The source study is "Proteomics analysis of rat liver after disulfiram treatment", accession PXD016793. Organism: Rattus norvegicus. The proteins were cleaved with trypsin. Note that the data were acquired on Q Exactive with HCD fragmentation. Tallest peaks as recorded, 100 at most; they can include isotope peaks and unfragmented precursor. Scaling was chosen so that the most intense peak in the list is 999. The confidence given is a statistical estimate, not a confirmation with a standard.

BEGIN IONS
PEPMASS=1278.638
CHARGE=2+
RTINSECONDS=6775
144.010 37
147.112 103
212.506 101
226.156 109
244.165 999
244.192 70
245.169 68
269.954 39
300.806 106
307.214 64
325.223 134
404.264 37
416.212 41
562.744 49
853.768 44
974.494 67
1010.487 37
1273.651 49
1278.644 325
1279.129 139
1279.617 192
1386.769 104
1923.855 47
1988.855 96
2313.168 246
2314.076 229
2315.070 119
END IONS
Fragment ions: {"147.112": "y1", "226.156": "b2", "244.165": "y2", "245.169": "y2 isotope", "307.214": "b3-H2O", "325.223": "b3", "404.264": "b4-H2O", "416.212": "y4", "974.494": "b9", "1010.487": "y10", "1278.644": "parent++", "1386.769": "b13", "2314.076": "y22-NH3", "2315.070": "y22-NH3 isotope"}
Proposed peptides:
* KPVPPNPEDLSVIC(+57.02)FTSGTTGDPK, probability 90%
Molecular formula: C112H178N28O38S; Calculated monoisotopic mass: 2555.2578 Da; Explained intensity: 67%; Cleavages seen: 8 of 23; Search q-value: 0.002; Protein match: Long-chain-fatty-acid--CoA ligase (Acsl5, A0A8I6AAN7); Residues the ladder does not order: K1-P2, P4-D9, L10-I13, F15-T20, G21-D22